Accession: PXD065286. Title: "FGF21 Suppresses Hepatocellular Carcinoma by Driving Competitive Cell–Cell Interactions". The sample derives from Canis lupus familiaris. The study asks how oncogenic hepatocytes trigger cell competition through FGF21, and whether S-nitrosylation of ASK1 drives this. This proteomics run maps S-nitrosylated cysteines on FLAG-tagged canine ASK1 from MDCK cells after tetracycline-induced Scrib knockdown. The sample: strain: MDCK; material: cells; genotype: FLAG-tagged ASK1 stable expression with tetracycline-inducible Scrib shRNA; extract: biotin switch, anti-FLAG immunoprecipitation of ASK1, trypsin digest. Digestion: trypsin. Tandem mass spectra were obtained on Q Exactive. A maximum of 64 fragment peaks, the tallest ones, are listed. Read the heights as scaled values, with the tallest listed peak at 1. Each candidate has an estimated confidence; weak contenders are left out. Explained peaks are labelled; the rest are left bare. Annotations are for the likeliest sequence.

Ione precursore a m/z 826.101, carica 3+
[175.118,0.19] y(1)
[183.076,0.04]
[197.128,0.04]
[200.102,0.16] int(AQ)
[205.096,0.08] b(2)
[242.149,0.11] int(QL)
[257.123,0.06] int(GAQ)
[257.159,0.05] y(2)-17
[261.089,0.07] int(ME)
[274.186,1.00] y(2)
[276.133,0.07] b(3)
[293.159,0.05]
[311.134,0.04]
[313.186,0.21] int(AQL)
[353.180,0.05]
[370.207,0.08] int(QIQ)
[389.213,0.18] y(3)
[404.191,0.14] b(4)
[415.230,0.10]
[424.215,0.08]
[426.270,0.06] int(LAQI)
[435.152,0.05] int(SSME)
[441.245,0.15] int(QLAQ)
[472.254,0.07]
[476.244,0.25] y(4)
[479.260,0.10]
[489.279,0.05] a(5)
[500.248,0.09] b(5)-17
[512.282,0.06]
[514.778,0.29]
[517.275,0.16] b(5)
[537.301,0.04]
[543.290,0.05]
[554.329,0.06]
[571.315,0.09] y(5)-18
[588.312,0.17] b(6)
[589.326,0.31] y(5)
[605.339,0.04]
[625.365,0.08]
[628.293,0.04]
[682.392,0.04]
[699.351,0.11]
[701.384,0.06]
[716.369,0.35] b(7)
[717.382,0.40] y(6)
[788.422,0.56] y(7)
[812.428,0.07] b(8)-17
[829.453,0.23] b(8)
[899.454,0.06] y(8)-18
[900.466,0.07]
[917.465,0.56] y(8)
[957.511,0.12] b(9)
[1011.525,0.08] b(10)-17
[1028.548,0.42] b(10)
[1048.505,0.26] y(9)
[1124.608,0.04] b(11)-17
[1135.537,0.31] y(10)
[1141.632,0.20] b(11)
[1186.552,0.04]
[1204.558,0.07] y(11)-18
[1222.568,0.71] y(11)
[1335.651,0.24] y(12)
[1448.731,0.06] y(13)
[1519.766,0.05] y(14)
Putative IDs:
#1 FGAQLAQIQALISSMEAQLSDVR (0.99)
PTMs: none
Formula: C107H178N30O35S
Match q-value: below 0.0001
Order taken from the database: F1-G2